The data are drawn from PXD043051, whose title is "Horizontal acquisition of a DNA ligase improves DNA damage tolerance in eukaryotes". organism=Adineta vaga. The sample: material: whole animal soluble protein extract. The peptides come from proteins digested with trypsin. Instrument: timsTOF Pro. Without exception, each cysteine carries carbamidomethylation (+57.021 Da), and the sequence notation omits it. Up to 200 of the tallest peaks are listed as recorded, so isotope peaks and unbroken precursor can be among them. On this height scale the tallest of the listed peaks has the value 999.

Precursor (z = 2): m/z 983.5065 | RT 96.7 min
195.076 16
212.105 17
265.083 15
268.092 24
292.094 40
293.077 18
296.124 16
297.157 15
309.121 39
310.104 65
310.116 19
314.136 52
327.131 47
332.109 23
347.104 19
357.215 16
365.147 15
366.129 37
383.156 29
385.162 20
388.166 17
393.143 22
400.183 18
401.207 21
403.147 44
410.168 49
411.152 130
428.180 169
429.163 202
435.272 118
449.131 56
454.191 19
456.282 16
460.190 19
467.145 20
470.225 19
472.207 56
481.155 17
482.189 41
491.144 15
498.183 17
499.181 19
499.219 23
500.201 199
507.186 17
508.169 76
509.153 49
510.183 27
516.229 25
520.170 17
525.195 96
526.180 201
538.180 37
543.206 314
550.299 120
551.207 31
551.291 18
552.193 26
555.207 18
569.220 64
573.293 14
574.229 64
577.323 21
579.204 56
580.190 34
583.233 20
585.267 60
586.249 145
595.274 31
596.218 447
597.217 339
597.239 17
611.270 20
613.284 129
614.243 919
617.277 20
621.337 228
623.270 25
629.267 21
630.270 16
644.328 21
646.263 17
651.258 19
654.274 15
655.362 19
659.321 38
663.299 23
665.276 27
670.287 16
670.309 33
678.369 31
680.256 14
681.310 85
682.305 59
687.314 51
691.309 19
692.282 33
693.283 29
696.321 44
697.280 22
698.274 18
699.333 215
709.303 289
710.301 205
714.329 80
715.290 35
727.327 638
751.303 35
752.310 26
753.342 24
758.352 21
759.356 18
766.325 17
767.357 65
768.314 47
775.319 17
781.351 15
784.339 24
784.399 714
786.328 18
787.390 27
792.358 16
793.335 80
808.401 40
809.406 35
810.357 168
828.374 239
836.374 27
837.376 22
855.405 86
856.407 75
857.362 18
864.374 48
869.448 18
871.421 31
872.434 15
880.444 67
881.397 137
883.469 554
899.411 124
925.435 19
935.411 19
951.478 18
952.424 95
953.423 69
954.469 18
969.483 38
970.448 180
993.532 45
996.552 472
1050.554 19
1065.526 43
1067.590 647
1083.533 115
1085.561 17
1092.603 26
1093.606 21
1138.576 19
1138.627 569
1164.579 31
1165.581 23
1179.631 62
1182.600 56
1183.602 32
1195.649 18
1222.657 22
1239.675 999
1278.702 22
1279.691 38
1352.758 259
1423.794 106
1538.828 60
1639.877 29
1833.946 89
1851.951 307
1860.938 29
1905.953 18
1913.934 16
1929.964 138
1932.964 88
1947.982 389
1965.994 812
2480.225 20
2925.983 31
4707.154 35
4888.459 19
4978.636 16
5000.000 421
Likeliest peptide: NPDTDAITAAIVYADFLR - likely, 70%; else NPDTDAITAALVYADFLR - long shot, 30%
Mass alone cannot separate the I and L versions.
Neutral mass: 1964.998 Da
Peak assignments (first sequence): 435.272 is y3; 550.299 is y4; 621.337 is y5; 784.399 is y6; 883.469 is y7; 996.552 is y8; 1067.590 is y9; 1138.627 is y10; 1239.675 is y11; 1352.758 is y12; 1423.794 is y13; 1538.828 is y14; 1639.877 is y15; 1851.951 is y17; 212.105 is b2; 327.131 is b3; 428.180 is b4; 543.206 is b5; 614.243 is b6; 727.327 is b7; 828.374 is b8; 899.411 is b9; 970.448 is b10; 1083.533 is b11; 1182.600 is b12; 1050.554 is y9-17; 1222.657 is y11-17; 869.448 is y16-17(2+); 1833.946 is y17-18; 195.076 is b2-17; 309.121 is b3-18; 310.104 is b3-17; 410.168 is b4-18; 411.152 is b4-17; 525.195 is b5-18; 526.180 is b5-17; 810.357 is b8-18; 881.397 is b9-18; 1065.526 is b11-18; 400.183 is a4; 586.249 is a6; 699.333 is a7; 871.421 is a9; 1965.994 is p; 296.124 is int PDT-18; 314.136 is int PDT; 332.109 is int DTD; 357.215 is int AITA; 401.207 is int TDAI; 403.147 is int DTDA; 429.163 is int PDTD; 500.201 is int PDTDA; 613.284 is int PDTDAI; 1183.602 is b12 isotope